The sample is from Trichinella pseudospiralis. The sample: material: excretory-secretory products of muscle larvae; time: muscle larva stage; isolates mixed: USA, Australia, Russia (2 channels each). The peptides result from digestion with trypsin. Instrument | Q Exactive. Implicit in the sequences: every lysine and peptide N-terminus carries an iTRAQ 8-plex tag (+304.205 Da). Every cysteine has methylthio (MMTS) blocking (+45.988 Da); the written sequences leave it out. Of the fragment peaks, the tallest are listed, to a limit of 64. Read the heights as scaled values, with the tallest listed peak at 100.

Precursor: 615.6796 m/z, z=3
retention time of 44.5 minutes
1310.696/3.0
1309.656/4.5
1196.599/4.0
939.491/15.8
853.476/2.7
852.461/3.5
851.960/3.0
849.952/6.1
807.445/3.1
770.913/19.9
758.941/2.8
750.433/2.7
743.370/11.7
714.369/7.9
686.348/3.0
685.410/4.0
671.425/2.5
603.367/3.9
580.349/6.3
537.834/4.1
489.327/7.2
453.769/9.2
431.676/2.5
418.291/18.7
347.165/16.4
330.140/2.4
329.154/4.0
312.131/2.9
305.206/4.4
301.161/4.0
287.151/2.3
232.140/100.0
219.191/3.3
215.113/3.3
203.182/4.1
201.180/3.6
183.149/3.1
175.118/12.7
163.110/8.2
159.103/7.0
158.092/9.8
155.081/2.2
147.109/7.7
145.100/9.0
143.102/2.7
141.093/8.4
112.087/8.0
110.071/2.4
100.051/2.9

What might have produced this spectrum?
IANFRPVGPLEN(+0.98)GR
Chance of being right: 99%

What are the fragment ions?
{"112.087": "R-NH3 immonium", "155.081": "internal GP", "158.092": "y1-NH3", "175.118": "y1", "215.113": "y2-NH3", "232.140": "y2", "329.154": "y3-H2O", "330.140": "y3-NH3", "347.165": "y3", "418.291": "b1", "453.769": "b5^2+", "489.327": "b2", "580.349": "b8^2+", "603.367": "b3", "685.410": "b10^2+", "686.348": "y6", "714.369": "y13^2+", "743.370": "y7", "750.433": "b4", "807.445": "b12^2+", "939.491": "y9"}

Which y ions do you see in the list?
y1, y2, y3, y6, y7, y9 and y13.

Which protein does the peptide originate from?
Uncharacterized protein (T4B_10311, A0A0V1JXB4), residues 181 to 194 (not unique: other genes encoding it, 1).